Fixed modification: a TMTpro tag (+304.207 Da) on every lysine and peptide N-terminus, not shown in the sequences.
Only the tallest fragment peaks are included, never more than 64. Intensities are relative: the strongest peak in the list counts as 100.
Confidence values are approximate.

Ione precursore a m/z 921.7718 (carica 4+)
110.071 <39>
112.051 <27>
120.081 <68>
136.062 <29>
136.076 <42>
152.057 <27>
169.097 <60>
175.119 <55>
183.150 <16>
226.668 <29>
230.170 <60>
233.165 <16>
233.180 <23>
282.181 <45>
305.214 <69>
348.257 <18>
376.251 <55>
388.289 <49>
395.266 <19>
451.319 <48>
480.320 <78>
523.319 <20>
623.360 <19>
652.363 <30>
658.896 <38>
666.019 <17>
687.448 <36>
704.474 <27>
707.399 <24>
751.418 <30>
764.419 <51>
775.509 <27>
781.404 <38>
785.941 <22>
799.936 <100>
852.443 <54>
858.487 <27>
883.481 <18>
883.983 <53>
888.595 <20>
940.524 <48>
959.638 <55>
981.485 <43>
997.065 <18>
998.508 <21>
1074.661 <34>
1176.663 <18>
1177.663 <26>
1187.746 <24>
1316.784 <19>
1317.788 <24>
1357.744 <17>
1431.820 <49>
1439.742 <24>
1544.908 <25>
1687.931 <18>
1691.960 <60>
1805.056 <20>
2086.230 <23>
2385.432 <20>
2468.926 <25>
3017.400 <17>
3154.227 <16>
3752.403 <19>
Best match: AFEEAEKNAPAIIFIDELDAIAPKR (prob. 99%)
PTMs: only the fixed ones
Calculated mass: 3683.0756 Da
Explained intensity: 65%
Backbone bonds with an ion: 22 of 24
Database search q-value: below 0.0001
Protein: Transitional endoplasmic reticulum ATPase (VCP, P55072)
Species: Homo sapiens
Precursor neutral mass: 3683.058 Da
Residues the ladder does not order: P10-A11, P23-K24
Annotation:
110.071 <39> <?>
112.051 <27> <?>
120.081 <68> <F immonium>
136.062 <29> <?>
136.076 <42> <?>
152.057 <27> <?>
169.097 <60> <internal AP>
175.119 <55> <y1>
183.150 <16> <?>
226.668 <29> <?>
230.170 <60> <?>
233.165 <16> <?>
233.180 <23> <?>
282.181 <45> <internal PAI>
305.214 <69> <cleaved tag>
348.257 <18> <a1>
376.251 <55> <b1>
388.289 <49> <?>
395.266 <19> <internal PAII>
451.319 <48> <?>
480.320 <78> <y6++>
523.319 <20> <b2>
623.360 <19> <?>
652.363 <30> <b3>
658.896 <38> <y9++>
666.019 <17> <?>
687.448 <36> <y3-NH3>
704.474 <27> <y3>
707.399 <24> <b7++>
751.418 <30> <?>
764.419 <51> <b8++>
775.509 <27> <y4>
781.404 <38> <b4>
785.941 <22> <?>
799.936 <100> <b9++>
852.443 <54> <b5>
858.487 <27> <?>
883.481 <18> <?>
883.983 <53> <b11++>
888.595 <20> <y5>
940.524 <48> <b12++>
959.638 <55> <y6>
981.485 <43> <b6>
997.065 <18> <b13++>
998.508 <21> <?>
1074.661 <34> <y7>
1176.663 <18> <?>
1177.663 <26> <?>
1187.746 <24> <y8>
1316.784 <19> <y9>
1317.788 <24> <y9 M+1>
1357.744 <17> <?>
1431.820 <49> <y10>
1439.742 <24> <?>
1544.908 <25> <y11>
1687.931 <18> <?>
1691.960 <60> <y12>
1805.056 <20> <y13>
2086.230 <23> <y16>
2385.432 <20> <?>
2468.926 <25> <?>
3017.400 <17> <?>
3154.227 <16> <?>
3752.403 <19> <?>

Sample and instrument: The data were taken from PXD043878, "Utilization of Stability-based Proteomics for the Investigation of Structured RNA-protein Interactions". Sample organism: Homo sapiens. The sample: strain: LNCaP; material: nuclear lysate. Enzyme used for proteolysis: trypsin. For these measurements the instrument was Orbitrap Exploris 480 and fragmentation was done by HCD.